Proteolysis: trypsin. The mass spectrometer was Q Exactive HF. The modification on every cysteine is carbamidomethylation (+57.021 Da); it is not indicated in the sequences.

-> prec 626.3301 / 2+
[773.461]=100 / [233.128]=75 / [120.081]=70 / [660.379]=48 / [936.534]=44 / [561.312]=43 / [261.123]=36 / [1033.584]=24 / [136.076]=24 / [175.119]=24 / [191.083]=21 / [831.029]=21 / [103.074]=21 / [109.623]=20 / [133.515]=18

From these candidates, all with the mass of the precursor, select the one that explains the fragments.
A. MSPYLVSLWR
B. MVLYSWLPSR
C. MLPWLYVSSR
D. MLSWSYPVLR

Answer: A
Matched b and y fragment ions: 6 for A, 1 for B, 1 for C and 1 for D.

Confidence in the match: high
Fragment ions:
ion	m/z
Imm-Y	136.076
y1	175.119
a2	191.083
int. PY-CO	233.128
int. PY	261.123
y4	561.312
y5	660.379
y6	773.461
y7	936.534
y8	1033.584